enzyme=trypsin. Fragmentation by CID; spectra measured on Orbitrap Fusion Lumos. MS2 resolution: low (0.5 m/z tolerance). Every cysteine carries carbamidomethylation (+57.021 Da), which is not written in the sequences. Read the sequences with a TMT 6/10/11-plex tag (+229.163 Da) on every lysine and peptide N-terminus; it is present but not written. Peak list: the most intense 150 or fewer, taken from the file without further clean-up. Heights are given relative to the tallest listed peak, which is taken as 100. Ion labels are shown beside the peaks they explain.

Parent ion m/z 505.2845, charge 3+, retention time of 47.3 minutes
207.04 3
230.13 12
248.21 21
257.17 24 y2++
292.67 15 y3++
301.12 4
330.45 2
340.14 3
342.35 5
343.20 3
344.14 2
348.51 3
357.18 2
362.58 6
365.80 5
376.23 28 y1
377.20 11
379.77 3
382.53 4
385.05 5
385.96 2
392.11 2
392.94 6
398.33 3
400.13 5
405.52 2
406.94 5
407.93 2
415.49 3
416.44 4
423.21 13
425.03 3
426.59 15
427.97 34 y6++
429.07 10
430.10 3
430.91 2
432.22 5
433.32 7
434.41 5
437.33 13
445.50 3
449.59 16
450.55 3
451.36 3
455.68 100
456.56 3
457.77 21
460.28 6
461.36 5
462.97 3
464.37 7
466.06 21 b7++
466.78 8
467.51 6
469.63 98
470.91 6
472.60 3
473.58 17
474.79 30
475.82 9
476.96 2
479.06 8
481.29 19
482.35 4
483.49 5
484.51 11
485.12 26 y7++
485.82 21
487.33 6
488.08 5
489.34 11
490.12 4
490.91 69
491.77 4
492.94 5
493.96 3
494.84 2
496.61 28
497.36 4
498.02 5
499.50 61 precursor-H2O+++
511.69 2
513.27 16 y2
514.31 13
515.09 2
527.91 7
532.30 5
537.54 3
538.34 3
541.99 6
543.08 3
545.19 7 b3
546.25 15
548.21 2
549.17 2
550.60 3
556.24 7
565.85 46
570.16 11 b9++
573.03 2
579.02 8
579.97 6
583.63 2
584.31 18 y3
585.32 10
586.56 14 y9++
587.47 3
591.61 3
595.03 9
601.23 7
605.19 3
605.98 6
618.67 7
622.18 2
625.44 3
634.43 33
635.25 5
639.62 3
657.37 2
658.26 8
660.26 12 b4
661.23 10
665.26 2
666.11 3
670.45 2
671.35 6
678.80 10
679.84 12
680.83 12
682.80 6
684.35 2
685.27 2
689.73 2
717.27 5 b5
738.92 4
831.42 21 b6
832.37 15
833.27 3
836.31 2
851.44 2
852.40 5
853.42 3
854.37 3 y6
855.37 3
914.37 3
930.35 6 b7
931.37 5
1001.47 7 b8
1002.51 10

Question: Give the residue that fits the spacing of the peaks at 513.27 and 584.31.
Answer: Between the peaks lies a gap of 71.04, matching alanine (A), for which the residue mass is 71.04.

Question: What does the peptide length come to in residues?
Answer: The peptide has 10 residues.

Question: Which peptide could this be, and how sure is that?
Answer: LSDDGNVAHK (99%)

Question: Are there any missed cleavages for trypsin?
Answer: Missed sites: 0.

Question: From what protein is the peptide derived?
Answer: Microtubule-associated protein (Map4, A0A0G2JFH2), residues 577 to 586.